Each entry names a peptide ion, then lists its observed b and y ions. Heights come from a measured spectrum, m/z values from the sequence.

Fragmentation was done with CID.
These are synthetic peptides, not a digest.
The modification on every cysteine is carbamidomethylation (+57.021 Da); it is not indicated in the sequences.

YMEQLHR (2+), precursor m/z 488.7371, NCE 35
m/z 682.363, Int. 100 <y5>
m/z 553.320, Int. 29 <y4>
m/z 407.205, Int. 25 <y6(2+)>
m/z 312.178, Int. 23 <y2>
m/z 425.262, Int. 20 <y3>
m/z 295.111, Int. 18 <b2>
m/z 802.355, Int. 16 <b6>
m/z 175.119, Int. 10 <y1>
m/z 665.296, Int. 10 <b5>
m/z 341.685, Int. 9 <y5(2+)>
m/z 424.154, Int. 9 <b3>
m/z 813.404, Int. 8 <y6>
m/z 552.212, Int. 4 <b4>

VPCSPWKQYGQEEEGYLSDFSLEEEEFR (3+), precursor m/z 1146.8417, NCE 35
m/z 1387.601, Int. 100 <y11>
m/z 1038.474, Int. 54 <y8>
m/z 1500.685, Int. 48 <y12>
m/z 1300.569, Int. 43 <y10>
m/z 1185.542, Int. 38 <y9>
m/z 838.358, Int. 36 <y6>
m/z 1026.462, Int. 35 <b17(2+)>
m/z 1127.491, Int. 34 <b19(2+)>
m/z 1301.084, Int. 31 <b22(2+)>
m/z 951.442, Int. 27 <y7>
m/z 969.920, Int. 26 <b16(2+)>
m/z 709.315, Int. 20 <y5>
m/z 1720.770, Int. 17 <y14>
m/z 1201.026, Int. 14 <b20(2+)>
m/z 580.273, Int. 13 <y4>
m/z 859.878, Int. 12 <b14(2+)>
m/z 888.388, Int. 12 <b15(2+)>
m/z 727.323, Int. 11 <b6>
m/z 1365.605, Int. 11 <b23(2+)>
m/z 1356.601, Int. 10 <y22(2+)>
m/z 1541.683, Int. 10 <y25(2+)>
m/z 1118.482, Int. 9 <y18(2+)>
m/z 1331.620, Int. 9 <b11>
m/z 1494.648, Int. 9 <b25(2+)>
m/z 1559.169, Int. 9 <b26(2+)>
m/z 1292.554, Int. 8 <y21(2+)>
m/z 855.418, Int. 7 <b7>
m/z 1069.978, Int. 7 <b18(2+)>
m/z 1244.542, Int. 7 <b21(2+)>
m/z 1498.167, Int. 7 <y24(2+)>
m/z 1621.698, Int. 7 <y26(2+)>
m/z 1663.749, Int. 7 <y13>
m/z 795.356, Int. 6 <b13(2+)>
m/z 860.889, Int. 6 <y14(2+)>
m/z 983.477, Int. 6 <b8>
m/z 1228.524, Int. 6 <y20(2+)>
m/z 1460.663, Int. 6 <b12>
m/z 1718.748, Int. 6 <b14>
m/z 451.230, Int. 5 <y3>
m/z 1203.562, Int. 5 <b10>
m/z 1589.705, Int. 5 <b13>
m/z 1632.703, Int. 5 <b27(2+)>
m/z 1849.813, Int. 5 <y15>
m/z 444.191, Int. 4 <b4>
m/z 832.378, Int. 3 <y13(2+)>
m/z 989.931, Int. 3 <y16(2+)>
m/z 1054.453, Int. 3 <y17(2+)>
m/z 1430.126, Int. 3 <b24(2+)>
m/z 1775.769, Int. 3 <b15>
m/z 357.159, Int. 2 <b3>
m/z 730.835, Int. 2 <b12(2+)>
m/z 925.410, Int. 2 <y15(2+)>
m/z 1449.641, Int. 2 <y23(2+)>
m/z 1938.833, Int. 2 <b16>
m/z 1978.855, Int. 2 <y16>
m/z 541.244, Int. 1 <b5>
m/z 750.846, Int. 1 <y12(2+)>

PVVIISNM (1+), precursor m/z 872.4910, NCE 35
m/z 409.281, Int. 100 <b4>
m/z 522.365, Int. 98 <b5>
m/z 609.397, Int. 58 <b6>
m/z 296.197, Int. 47 <b3>
m/z 723.440, Int. 40 <b7>
m/z 577.301, Int. 25 <y5>
m/z 676.370, Int. 11 <y6>
m/z 464.217, Int. 10 <y4>
m/z 351.133, Int. 6 <y3>
m/z 264.101, Int. 2 <y2>

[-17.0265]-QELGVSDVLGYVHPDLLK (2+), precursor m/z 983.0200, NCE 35
m/z 1041.573, Int. 100 <y9>
m/z 585.361, Int. 77 <y5>
m/z 1154.657, Int. 55 <y10>
m/z 510.256, Int. 54 <b5>
m/z 1380.679, Int. 54 <b13>
m/z 722.420, Int. 52 <y6>
m/z 411.187, Int. 39 <b4>
m/z 821.488, Int. 39 <y7>
m/z 811.383, Int. 33 <b8>
m/z 1253.725, Int. 32 <y11>
m/z 712.315, Int. 31 <b7>
m/z 1455.784, Int. 29 <y13>
m/z 728.396, Int. 19 <y13(2+)>
m/z 806.441, Int. 19 <y15(2+)>
m/z 862.983, Int. 19 <y16(2+)>
m/z 354.166, Int. 17 <b3>
m/z 924.467, Int. 16 <b9>
m/z 597.288, Int. 14 <b6>
m/z 1368.752, Int. 13 <y12>
m/z 1818.927, Int. 12 <b17>
m/z 1592.759, Int. 11 <b15>
m/z 373.281, Int. 10 <y3>
m/z 1144.552, Int. 10 <b11>
m/z 488.308, Int. 8 <y4>
m/z 627.366, Int. 8 <y11(2+)>
m/z 684.880, Int. 6 <y12(2+)>
m/z 853.425, Int. 5 <b16(2+)>
m/z 1243.620, Int. 5 <b12>
m/z 1705.843, Int. 5 <b16>
m/z 577.832, Int. 4 <y10(2+)>
m/z 739.370, Int. 3 <b14(2+)>
m/z 909.967, Int. 3 <b17(2+)>
m/z 927.504, Int. 3 <y17(2+)>
m/z 521.290, Int. 2 <y9(2+)>
m/z 777.930, Int. 2 <y14(2+)>
m/z 1477.732, Int. 1 <b14>

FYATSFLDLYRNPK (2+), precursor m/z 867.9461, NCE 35
m/z 790.457, Int. 100 <y6>
m/z 712.880, Int. 73 <y12(2+)>
m/z 677.373, Int. 65 <y5>
m/z 794.893, Int. 56 <b13(2+)>
m/z 905.484, Int. 56 <y7>
m/z 1018.568, Int. 55 <y8>
m/z 1491.727, Int. 49 <b12>
m/z 1165.636, Int. 42 <y9>
m/z 1252.668, Int. 38 <y10>
m/z 1377.684, Int. 36 <b11>
m/z 830.408, Int. 31 <b7>
m/z 514.310, Int. 25 <y4>
m/z 746.367, Int. 18 <b12(2+)>
m/z 717.324, Int. 16 <b6>
m/z 945.435, Int. 16 <b8>
m/z 1353.716, Int. 16 <y11>
m/z 311.139, Int. 15 <b2>
m/z 1424.753, Int. 15 <y12>
m/z 626.838, Int. 13 <y10(2+)>
m/z 358.208, Int. 11 <y3>
m/z 382.176, Int. 11 <b3>
m/z 689.346, Int. 11 <b11(2+)>
m/z 483.224, Int. 9 <b4>
m/z 583.322, Int. 7 <y9(2+)>
m/z 1058.519, Int. 7 <b9>
m/z 1221.583, Int. 7 <b10>
m/z 1588.779, Int. 7 <b13>
m/z 509.788, Int. 5 <y8(2+)>
m/z 244.166, Int. 4 <y2>
m/z 453.246, Int. 4 <y7(2+)>
m/z 570.256, Int. 4 <b5>
m/z 1587.817, Int. 4 <y13>

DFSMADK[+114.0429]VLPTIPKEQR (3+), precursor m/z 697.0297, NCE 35
m/z 609.795, Int. 100 <b10(2+)>
m/z 657.368, Int. 90 <y5>
m/z 829.435, Int. 84 <b14(2+)>
m/z 804.957, Int. 61 <y13(2+)>
m/z 484.780, Int. 56 <y8(2+)>
m/z 769.438, Int. 55 <y12(2+)>
m/z 871.500, Int. 50 <y7>
m/z 913.993, Int. 43 <y15(2+)>
m/z 968.552, Int. 43 <y8>
m/z 541.322, Int. 30 <y9(2+)>
m/z 711.925, Int. 29 <y11(2+)>
m/z 590.856, Int. 26 <y10(2+)>
m/z 870.477, Int. 19 <y14(2+)>
m/z 1121.530, Int. 19 <b9>
m/z 329.188, Int. 16 <y5(2+)>
m/z 660.319, Int. 16 <b11(2+)>
m/z 770.452, Int. 16 <y6>
m/z 1008.445, Int. 14 <b8>
m/z 350.135, Int. 13 <b3>
m/z 552.212, Int. 13 <b5>
m/z 560.315, Int. 13 <y4>
m/z 667.239, Int. 11 <b6>
m/z 303.178, Int. 10 <y2>
m/z 455.192, Int. 10 <b7(2+)>
m/z 893.956, Int. 10 <b15(2+)>
m/z 909.377, Int. 9 <b7>
m/z 263.103, Int. 8 <b2>
m/z 432.220, Int. 8 <y3>
m/z 561.268, Int. 8 <b9(2+)>
m/z 385.730, Int. 7 <y6(2+)>
m/z 1081.636, Int. 7 <y9>
m/z 481.175, Int. 6 <b4>
m/z 987.527, Int. 6 <y16(2+)>
m/z 504.726, Int. 5 <b8(2+)>
m/z 716.861, Int. 5 <b12(2+)>
m/z 765.387, Int. 4 <b13(2+)>
m/z 957.985, Int. 4 <b16(2+)>
m/z 1319.630, Int. 4 <b11>
m/z 216.614, Int. 3 <y3(2+)>
m/z 436.253, Int. 3 <y7(2+)>
m/z 1180.705, Int. 2 <y10>
m/z 1432.714, Int. 2 <b12>
m/z 280.661, Int. 1 <y4(2+)>
m/z 1218.582, Int. 1 <b10>

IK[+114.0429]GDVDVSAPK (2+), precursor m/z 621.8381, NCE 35
m/z 887.447, Int. 100 <y9>
m/z 565.296, Int. 45 <y10(2+)>
m/z 501.303, Int. 17 <y5>
m/z 999.511, Int. 15 <b9>
m/z 356.229, Int. 11 <b2>
m/z 244.166, Int. 10 <y2>
m/z 742.373, Int. 9 <b6>
m/z 715.398, Int. 8 <y7>
m/z 402.235, Int. 6 <y4>
m/z 528.278, Int. 5 <b4>
m/z 830.425, Int. 5 <y8>
m/z 315.203, Int. 3 <y3>
m/z 841.441, Int. 3 <b7>
m/z 928.473, Int. 3 <b8>
m/z 413.251, Int. 2 <b3>
m/z 616.330, Int. 2 <y6>
m/z 1129.585, Int. 1 <y10>

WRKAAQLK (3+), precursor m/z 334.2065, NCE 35
m/z 407.767, Int. 100 <y7(2+)>
m/z 427.753, Int. 62 <b7(2+)>
m/z 459.293, Int. 44 <y4>
m/z 271.664, Int. 38 <b4(2+)>
m/z 371.211, Int. 28 <b6(2+)>
m/z 130.602, Int. 26 <y2(2+)>
m/z 471.283, Int. 24 <b3>
m/z 388.255, Int. 20 <y3>
m/z 147.113, Int. 18 <y1>
m/z 530.330, Int. 18 <y5>
m/z 265.668, Int. 16 <y5(2+)>
m/z 307.182, Int. 16 <b5(2+)>
m/z 260.197, Int. 10 <y2>
m/z 343.188, Int. 8 <b2>
m/z 230.150, Int. 6 <y4(2+)>
m/z 236.145, Int. 4 <b3(2+)>
m/z 542.320, Int. 4 <b4>
m/z 613.357, Int. 4 <b5>
m/z 658.425, Int. 2 <y6>

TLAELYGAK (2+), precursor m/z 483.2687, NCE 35
m/z 751.398, Int. 100 <y7>
m/z 215.139, Int. 23 <b2>
m/z 680.361, Int. 10 <y6>
m/z 438.235, Int. 5 <y4>
m/z 286.176, Int. 4 <b3>
m/z 551.319, Int. 4 <y5>
m/z 275.171, Int. 2 <y3>
m/z 415.219, Int. 2 <b4>
m/z 432.745, Int. 2 <y8(2+)>
m/z 528.303, Int. 2 <b5>
m/z 691.366, Int. 2 <b6>